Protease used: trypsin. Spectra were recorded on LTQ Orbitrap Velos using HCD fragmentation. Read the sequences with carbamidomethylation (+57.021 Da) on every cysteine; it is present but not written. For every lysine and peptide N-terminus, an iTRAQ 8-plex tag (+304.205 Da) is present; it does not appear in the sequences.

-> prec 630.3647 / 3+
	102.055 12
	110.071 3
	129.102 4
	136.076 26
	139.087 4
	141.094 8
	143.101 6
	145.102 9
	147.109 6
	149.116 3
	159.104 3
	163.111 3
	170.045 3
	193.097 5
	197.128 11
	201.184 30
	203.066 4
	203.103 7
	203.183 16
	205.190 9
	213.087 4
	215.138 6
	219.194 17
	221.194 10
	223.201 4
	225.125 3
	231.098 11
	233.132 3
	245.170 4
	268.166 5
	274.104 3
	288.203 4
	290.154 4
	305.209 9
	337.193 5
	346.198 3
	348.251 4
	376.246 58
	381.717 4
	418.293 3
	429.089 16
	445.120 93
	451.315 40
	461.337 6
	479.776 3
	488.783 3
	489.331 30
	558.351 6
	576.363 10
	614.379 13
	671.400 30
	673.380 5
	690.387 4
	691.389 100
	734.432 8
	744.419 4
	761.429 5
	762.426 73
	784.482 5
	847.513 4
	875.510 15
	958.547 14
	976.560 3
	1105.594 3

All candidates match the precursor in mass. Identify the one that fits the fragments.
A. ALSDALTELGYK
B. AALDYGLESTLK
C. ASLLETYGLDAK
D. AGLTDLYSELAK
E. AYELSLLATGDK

(A)
Ion types: b and y; matched: 12 for A, 2 for B, 3 for C, 4 for D and 2 for E.

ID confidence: 99%
Identified fragments: 451.32 = y1, 614.38 = y2, 671.40 = y3, 784.48 = y4, 376.25 = b1, 489.33 = b2, 576.36 = b3, 691.39 = b4, 762.43 = b5, 875.51 = b6, 976.56 = b7, 1105.59 = b8, 558.35 = b3-H2O, 673.38 = b4-H2O, 744.42 = b5-H2O, 958.55 = b7-H2O, 348.25 = a1, 461.34 = a2, 734.43 = a5, 847.51 = a6, 197.13 = internal LT-H2O, 203.07 = internal SD, 203.10 = internal TE-CO, 213.09 = internal TE-H2O, 215.14 = internal LT, 231.10 = internal TE, 274.10 = internal SDA, 102.06 = Imm-E, 136.08 = Imm-Y, 305.21 = cleaved tag